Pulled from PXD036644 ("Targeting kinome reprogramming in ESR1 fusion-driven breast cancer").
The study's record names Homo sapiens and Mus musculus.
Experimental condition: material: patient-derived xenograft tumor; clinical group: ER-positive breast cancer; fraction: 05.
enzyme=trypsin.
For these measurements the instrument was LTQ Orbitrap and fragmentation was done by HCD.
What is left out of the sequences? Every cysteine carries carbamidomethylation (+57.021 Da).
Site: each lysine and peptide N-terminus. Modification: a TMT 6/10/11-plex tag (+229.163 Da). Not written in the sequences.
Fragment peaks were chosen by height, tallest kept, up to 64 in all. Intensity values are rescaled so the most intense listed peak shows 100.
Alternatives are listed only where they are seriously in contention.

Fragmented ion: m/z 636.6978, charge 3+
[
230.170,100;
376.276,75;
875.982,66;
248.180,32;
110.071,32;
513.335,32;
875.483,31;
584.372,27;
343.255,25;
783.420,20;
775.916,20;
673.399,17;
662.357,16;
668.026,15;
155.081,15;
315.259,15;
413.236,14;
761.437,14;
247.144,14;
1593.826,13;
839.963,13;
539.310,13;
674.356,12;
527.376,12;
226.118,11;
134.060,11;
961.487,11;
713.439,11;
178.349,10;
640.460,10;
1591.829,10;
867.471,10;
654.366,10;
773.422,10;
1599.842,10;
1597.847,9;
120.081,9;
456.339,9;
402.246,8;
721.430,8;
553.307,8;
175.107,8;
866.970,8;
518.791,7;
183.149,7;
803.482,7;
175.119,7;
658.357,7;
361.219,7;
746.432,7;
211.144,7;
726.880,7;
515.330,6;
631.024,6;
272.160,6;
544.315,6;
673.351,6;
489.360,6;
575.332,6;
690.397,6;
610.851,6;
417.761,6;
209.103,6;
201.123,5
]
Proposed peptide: LLEQLQEIGQEK + a sodium ion in place of a proton (+21.982 Da) (site open) [90%]
Measured neutral mass: 1907.072 Da
Matched peaks: cleaved tag 230.170, a1 315.259, b1 343.255, y1 376.276, y5++ 402.246, b2 456.339, p-NH3+++ 631.024, y9++ 662.357, y4 690.397, b4 713.439, y10++ 726.880, y11++ 783.420, y5 803.482